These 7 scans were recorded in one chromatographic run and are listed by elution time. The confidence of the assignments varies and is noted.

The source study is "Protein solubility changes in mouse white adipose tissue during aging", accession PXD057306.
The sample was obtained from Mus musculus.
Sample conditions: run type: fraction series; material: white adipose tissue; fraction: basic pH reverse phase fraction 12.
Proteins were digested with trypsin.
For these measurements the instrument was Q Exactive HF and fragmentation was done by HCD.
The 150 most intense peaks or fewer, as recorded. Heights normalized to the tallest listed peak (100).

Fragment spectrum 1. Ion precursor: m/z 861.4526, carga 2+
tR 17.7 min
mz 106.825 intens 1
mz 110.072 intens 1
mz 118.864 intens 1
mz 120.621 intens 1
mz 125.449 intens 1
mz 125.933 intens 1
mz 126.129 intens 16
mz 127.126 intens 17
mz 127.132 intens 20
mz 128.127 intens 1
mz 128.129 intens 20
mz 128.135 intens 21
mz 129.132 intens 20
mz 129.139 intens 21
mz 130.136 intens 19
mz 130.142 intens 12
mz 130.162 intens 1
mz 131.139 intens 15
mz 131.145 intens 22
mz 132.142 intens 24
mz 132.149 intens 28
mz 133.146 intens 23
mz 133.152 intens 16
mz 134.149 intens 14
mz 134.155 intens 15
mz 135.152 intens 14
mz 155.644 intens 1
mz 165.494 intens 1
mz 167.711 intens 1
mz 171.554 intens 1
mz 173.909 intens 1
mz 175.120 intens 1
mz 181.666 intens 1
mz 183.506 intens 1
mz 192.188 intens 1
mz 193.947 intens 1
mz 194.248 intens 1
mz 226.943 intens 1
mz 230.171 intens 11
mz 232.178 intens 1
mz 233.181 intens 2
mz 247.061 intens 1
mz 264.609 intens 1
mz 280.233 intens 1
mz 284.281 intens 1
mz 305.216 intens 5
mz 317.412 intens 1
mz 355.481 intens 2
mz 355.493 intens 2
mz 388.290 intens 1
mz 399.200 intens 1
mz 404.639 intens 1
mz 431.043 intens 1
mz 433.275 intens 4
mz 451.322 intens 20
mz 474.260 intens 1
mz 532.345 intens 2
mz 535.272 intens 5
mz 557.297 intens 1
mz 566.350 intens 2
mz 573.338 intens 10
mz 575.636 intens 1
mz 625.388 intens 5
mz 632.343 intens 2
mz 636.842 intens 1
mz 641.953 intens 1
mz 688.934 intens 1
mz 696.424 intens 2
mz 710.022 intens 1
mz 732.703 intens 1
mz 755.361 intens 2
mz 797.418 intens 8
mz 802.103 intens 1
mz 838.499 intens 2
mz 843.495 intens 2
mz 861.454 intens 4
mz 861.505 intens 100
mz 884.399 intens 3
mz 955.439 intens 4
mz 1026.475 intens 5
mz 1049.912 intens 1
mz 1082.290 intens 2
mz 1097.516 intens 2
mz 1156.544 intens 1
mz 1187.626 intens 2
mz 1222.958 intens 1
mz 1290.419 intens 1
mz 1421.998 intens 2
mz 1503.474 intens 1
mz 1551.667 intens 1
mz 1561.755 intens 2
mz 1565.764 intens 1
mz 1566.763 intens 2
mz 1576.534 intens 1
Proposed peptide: [TMTpro]-DDGYEAAASSK[TMTpro] (firm, 99%)
Elemental formula: C61[13C]14H118N14[15N]4O27
Cleavages seen: 7 of 10
Residues the ladder does not order: D1-D2, G3-Y4
Explained peaks: 132.149 reporter, 132.142 reporter, 133.146 reporter, 131.145 reporter, 128.135 reporter, 129.139 reporter, 127.132 reporter, 129.132 reporter, 451.322 y1, 128.129 reporter, 130.136 reporter, 127.126 reporter, 133.152 reporter, 126.129 reporter, 134.155 reporter, 131.139 reporter, 135.152 reporter, 134.149 reporter, 130.142 reporter, 305.216 tag ion, 535.272 b2, 625.388 y3, 1026.475 b7, 955.439 b6, 861.454 p++, 884.399 b5, 1187.626 y9, 1097.516 b8, 696.424 y4, 838.499 y6, 755.361 b4, 557.297 y8-NH3++, 128.127 reporter

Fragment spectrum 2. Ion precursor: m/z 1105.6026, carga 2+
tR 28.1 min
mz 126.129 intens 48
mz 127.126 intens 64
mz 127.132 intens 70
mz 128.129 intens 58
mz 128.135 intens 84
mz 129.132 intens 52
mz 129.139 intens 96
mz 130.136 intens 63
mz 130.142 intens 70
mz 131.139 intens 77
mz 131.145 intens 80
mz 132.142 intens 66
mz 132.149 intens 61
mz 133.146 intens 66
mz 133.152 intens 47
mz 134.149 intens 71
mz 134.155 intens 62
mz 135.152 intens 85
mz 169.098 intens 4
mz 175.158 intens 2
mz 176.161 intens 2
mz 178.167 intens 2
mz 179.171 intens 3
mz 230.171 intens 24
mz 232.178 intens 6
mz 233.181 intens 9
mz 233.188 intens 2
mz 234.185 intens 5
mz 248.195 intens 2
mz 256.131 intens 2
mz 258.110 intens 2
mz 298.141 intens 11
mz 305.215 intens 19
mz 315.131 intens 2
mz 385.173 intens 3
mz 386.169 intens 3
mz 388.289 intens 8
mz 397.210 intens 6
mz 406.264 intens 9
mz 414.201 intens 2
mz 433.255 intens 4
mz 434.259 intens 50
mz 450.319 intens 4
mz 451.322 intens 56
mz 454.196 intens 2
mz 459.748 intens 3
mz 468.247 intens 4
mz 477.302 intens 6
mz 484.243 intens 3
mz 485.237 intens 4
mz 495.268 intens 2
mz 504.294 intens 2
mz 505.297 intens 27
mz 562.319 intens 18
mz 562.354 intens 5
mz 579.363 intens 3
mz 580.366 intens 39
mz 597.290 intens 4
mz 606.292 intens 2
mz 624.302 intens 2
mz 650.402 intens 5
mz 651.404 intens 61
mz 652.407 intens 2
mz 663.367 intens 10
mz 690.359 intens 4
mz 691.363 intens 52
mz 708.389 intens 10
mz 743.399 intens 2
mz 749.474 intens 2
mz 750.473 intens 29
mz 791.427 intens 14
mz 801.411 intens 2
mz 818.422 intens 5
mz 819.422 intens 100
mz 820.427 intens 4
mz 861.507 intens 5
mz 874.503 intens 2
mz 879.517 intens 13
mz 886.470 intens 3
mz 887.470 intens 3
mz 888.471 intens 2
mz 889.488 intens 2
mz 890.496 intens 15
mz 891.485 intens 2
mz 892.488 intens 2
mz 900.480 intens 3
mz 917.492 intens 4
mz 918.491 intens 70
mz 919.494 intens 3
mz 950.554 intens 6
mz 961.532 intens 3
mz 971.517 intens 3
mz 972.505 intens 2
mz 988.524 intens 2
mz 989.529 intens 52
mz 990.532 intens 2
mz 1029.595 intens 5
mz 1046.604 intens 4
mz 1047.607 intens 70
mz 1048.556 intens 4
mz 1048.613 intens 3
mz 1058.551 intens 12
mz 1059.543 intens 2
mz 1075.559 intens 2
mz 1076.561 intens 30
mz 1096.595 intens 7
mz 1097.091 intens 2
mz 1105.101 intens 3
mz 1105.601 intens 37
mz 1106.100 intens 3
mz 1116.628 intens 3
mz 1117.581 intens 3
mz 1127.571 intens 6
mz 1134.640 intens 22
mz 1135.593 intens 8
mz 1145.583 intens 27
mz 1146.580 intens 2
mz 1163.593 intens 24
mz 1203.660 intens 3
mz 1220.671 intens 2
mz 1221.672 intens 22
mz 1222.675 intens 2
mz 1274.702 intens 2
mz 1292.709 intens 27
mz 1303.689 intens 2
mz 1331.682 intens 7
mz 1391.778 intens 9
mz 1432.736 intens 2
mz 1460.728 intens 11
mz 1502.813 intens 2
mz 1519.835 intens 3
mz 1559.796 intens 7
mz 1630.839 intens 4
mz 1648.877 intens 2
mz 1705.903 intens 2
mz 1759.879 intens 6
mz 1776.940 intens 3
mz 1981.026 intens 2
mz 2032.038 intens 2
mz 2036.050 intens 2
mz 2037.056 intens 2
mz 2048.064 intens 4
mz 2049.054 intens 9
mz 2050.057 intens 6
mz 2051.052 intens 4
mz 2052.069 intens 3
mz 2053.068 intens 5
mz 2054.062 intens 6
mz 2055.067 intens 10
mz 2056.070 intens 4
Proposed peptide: [TMTpro]-EAGEQVASSPAEVAEK[TMTpro] (firm, 99%)
Elemental formula: C82[13C]14H158N20[15N]4O34
Cleavages seen: 15 of 15
Residues the ladder does not order: none
Explained peaks: 819.422 b5, 129.139 reporter, 135.152 reporter, 128.135 reporter, 131.145 reporter, 131.139 reporter, 134.149 reporter, 1047.607 y7, 918.491 b6, 127.132 reporter, 130.142 reporter, 133.146 reporter, 132.142 reporter, 127.126 reporter, 130.136 reporter, 134.155 reporter, 651.404 y3, 132.149 reporter, 128.129 reporter, 451.322 y1, 129.132 reporter, 989.529 b7, 691.363 b4, 434.259 b1, 126.129 reporter, 133.152 reporter, 580.366 y2, 1105.601 p++, 1076.561 b8, 750.473 y4, 1145.583 b9-H2O, 1292.709 y10, 505.297 b2, 1163.593 b9, 1134.640 y8, 1221.672 y9, 305.215 tag ion, 562.319 b3, 890.496 a6, 791.427 a5, 879.517 y5, 1058.551 b8-H2O, 1460.728 b12, 298.141 internal-PAE, 663.367 a4, 406.264 a1, 1391.778 y11, 1135.593 a9, 1559.796 b13, 1096.595 p-H2O++, 1331.682 b11, 397.210 internal-PAEV, 477.302 a2, 950.554 y6, 1759.879 b15, 1029.595 y7-H2O, 861.507 y5-H2O, 562.354 y2-H2O, 820.427 b5 isotope, 169.098 internal-PA, 468.247 internal-PAEVA, 1630.839 b14, 597.290 internal-PAEVAE, 900.480 b6-H2O, 919.494 b6 isotope, 961.532 a7, 1106.100 p++ isotope, 385.173 internal-SPAE, 386.169 internal-AGEQ, 1776.940 y15, 1048.613 y7 isotope, 1203.660 y9-H2O, 1519.835 y12, 1116.628 y8-H2O, 971.517 b7-H2O, 990.532 b7 isotope, 1705.903 y14, 258.110 internal-EQ, 801.411 b5-H2O, 315.131 internal-GEQ, 1097.091 p-H2O++ isotope, 1274.702 y10-H2O, 1146.580 b9-H2O isotope, 1432.736 a12, 1222.675 y9 isotope, 414.201 internal-GEQV, 652.407 y3 isotope, 972.505 b7-NH3, 1502.813 y12-NH3, 1303.689 a11, 1648.877 y13, 256.131 internal-SPA

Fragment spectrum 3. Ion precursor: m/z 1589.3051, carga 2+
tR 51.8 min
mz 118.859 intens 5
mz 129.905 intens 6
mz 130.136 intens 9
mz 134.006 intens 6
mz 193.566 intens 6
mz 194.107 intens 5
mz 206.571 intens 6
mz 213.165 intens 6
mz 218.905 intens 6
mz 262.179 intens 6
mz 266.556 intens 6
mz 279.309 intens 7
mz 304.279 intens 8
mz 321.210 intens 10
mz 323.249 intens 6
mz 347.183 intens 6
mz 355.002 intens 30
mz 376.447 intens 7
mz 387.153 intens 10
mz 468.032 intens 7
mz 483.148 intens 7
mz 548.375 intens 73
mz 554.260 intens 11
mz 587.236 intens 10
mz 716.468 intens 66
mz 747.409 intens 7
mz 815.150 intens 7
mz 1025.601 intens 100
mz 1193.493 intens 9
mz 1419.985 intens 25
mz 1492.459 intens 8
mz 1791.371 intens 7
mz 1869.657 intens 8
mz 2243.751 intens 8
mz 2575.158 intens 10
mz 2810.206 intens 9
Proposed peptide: [Acetyl]-SEAGEATTGGTTLPQAAADAPAAAPPDPAPK[TMTpro] (tentative, 60%)
Explained peaks: 1025.601 y7, 548.375 y2, 716.468 y4, 554.260 internal-PQAAAD, 587.236 b6, 387.153 b4, 130.136 reporter

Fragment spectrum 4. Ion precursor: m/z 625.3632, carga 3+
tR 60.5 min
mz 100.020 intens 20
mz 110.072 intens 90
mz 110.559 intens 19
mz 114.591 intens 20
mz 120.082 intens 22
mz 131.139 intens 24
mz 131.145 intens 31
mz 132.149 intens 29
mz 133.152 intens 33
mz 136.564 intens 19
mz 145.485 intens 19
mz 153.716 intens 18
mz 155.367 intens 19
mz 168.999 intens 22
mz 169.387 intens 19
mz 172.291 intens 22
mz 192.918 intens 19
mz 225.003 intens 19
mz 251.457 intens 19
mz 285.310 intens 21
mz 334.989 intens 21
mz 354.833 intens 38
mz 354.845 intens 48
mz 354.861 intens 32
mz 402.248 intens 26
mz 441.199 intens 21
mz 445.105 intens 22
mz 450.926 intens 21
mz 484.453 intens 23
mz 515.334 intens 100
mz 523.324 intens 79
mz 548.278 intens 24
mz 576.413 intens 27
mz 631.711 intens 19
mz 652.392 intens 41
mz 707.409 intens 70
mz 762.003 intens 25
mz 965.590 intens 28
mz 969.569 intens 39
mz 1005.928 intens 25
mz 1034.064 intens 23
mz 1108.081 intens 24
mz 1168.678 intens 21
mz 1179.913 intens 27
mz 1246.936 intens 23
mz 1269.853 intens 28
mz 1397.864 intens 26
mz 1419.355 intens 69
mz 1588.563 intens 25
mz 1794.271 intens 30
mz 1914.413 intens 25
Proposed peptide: [TMTpro]-FAPSPTGFLHLGGLR (good, 90%)
Elemental formula: C82[13C]7H137N21[15N]2O21
Cleavages seen: 6 of 14
Residues the ladder does not order: F1-A2, P3-S4, P5-T6, G7-L9, G12-R15
Explained peaks: 515.334 y5, 110.072 Imm-H, 523.324 b2, 707.409 b4, 652.392 y6, 969.569 y9, 133.152 reporter, 131.145 reporter, 132.149 reporter, 402.248 y4, 131.139 reporter, 120.082 Imm-F

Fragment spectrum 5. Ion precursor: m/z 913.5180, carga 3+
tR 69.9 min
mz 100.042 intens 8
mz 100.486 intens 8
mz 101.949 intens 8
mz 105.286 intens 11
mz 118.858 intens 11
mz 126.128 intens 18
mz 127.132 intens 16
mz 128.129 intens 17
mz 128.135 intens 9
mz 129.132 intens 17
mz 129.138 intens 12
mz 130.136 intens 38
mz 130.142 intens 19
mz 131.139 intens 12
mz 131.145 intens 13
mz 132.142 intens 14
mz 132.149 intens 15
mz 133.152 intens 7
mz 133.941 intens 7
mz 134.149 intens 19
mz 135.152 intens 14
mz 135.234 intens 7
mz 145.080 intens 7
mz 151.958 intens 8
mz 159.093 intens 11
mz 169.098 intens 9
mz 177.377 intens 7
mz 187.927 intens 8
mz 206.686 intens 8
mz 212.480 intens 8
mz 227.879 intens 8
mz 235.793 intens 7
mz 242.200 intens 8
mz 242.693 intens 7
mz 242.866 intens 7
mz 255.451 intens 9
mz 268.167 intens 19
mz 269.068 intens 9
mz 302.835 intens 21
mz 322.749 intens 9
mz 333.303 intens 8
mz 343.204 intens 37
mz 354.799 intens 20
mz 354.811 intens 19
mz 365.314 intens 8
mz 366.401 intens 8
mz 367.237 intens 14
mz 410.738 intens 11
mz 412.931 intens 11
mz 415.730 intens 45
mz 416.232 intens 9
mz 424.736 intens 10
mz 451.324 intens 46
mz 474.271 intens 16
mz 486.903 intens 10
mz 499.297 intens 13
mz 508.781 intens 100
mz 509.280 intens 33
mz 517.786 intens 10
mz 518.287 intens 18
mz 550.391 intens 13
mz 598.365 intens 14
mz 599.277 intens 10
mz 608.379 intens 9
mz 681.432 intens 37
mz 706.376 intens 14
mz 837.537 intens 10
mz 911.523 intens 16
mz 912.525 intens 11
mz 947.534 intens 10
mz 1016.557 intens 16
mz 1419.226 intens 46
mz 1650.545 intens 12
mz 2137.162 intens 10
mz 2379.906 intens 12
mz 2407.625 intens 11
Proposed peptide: [TMTpro]-HGVSYVSLWPGLVQTEMVK[TMTpro] (firm, 99%)
Elemental formula: C114[13C]14H202N26[15N]4O33S
Cleavages seen: 10 of 18
Residues the ladder does not order: H1-G2, L8-Q14, T15-E16
Explained peaks: 508.781 b7-H2O++, 451.324 y1, 415.730 b5-H2O++, 130.136 reporter, 343.204 b4++, 681.432 y3, 509.280 b7-H2O++ isotope, 268.167 internal-PGL, 130.142 reporter, 134.149 reporter, 126.128 reporter, 128.129 reporter, 129.132 reporter, 474.271 b6++, 1016.557 b7-H2O, 127.132 reporter, 911.523 y5, 132.149 reporter, 132.142 reporter, 598.365 b3, 135.152 reporter, 367.237 internal-PGLV, 499.297 b2, 550.391 y2, 131.145 reporter, 129.138 reporter, 131.139 reporter, 159.093 Imm-W, 912.525 y5 isotope, 947.534 b6, 517.786 b7++, 424.736 b5++, 128.135 reporter, 416.232 b5-H2O++ isotope, 133.152 reporter

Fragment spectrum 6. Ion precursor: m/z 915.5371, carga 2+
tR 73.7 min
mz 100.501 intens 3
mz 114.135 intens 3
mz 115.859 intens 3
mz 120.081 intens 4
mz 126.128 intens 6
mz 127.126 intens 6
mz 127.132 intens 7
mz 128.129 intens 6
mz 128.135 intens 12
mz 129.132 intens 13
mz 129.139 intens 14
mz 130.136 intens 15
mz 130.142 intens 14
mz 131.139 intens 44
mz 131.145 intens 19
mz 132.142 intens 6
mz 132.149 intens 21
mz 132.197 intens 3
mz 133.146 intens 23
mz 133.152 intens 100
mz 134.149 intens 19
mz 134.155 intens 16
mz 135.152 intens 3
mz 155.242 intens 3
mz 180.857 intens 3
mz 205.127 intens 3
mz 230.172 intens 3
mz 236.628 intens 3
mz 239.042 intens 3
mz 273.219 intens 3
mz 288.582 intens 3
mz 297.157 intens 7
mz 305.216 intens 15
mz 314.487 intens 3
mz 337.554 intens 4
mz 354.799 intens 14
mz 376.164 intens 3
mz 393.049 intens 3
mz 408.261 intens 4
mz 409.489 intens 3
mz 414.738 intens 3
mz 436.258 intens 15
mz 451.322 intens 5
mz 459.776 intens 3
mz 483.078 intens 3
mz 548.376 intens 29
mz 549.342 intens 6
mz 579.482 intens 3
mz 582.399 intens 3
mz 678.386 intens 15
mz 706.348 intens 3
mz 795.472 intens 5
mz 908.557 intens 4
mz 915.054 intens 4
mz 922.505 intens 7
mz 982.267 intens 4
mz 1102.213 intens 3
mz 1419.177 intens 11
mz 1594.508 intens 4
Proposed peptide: [TMTpro]-MIEPFLGTWK[TMTpro] (firm, 99%)
Elemental formula: C75[13C]14H138N14[15N]4O20S
Cleavages seen: 6 of 9
Residues the ladder does not order: P4-F5, G7-W9
Explained peaks: 133.152 reporter, 131.139 reporter, 133.146 reporter, 132.149 reporter, 131.145 reporter, 134.149 reporter, 134.155 reporter, 305.216 tag ion, 130.136 reporter, 436.258 b1, 678.386 b3, 129.139 reporter, 130.142 reporter, 129.132 reporter, 128.135 reporter, 922.505 b5, 127.132 reporter, 128.129 reporter, 132.142 reporter, 127.126 reporter, 126.128 reporter, 549.342 b2, 795.472 y4, 451.322 y1, 908.557 y5, 408.261 a1, 120.081 Imm-F, 135.152 reporter

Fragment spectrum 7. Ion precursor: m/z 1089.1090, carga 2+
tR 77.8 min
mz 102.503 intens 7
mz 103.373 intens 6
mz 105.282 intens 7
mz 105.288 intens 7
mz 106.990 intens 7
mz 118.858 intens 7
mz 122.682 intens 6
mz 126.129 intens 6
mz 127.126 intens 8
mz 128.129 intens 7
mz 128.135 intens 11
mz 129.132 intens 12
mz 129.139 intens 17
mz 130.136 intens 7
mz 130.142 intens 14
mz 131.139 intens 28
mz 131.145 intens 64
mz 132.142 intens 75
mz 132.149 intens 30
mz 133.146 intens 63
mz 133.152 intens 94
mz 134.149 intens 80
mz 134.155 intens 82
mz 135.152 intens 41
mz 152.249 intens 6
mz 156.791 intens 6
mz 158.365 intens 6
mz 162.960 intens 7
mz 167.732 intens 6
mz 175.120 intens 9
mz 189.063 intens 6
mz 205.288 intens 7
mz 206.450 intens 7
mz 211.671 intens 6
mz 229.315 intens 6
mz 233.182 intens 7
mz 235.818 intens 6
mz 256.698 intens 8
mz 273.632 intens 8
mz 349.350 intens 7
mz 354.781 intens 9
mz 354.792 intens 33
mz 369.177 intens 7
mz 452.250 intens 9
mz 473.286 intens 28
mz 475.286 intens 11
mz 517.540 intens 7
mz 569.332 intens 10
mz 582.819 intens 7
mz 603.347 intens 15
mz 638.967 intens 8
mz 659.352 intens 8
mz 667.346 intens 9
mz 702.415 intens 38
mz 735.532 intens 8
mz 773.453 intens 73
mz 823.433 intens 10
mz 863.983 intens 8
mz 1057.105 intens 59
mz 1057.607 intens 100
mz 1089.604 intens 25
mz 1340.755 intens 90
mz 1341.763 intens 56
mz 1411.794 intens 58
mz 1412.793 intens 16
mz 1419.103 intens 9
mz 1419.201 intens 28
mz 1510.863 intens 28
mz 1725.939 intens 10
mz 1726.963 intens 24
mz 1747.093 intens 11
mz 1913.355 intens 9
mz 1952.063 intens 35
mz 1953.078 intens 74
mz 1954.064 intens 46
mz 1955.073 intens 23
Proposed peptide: [TMTpro]-M[Oxidation]SQVAPSLSALIGEAVGAR (good, 90%)
Elemental formula: C87[13C]7H162N24[15N]2O30S
Cleavages seen: 7 of 18
Residues the ladder does not order: S2-Q3, P6-I12, G13-E14, A15-A18
Explained peaks: 1057.607 p-CH4SO++ isotope, 133.152 reporter, 1340.755 y14, 134.155 reporter, 134.149 reporter, 132.142 reporter, 773.453 b5-CH4SO, 131.145 reporter, 133.146 reporter, 1057.105 p-CH4SO++, 1411.794 y15, 1341.763 y14 isotope, 135.152 reporter, 702.415 b4-CH4SO, 132.149 reporter, 1510.863 y16, 131.139 reporter, 473.286 y5, 129.139 reporter, 1412.793 y15 isotope, 603.347 b3-CH4SO, 130.142 reporter, 129.132 reporter, 128.135 reporter, 475.286 b2-CH4SO, 1725.939 y18, 569.332 internal-PSLSAL, 175.120 y1, 667.346 b3, 452.250 b1, 127.126 reporter, 659.352 y7, 130.136 reporter, 128.129 reporter, 126.129 reporter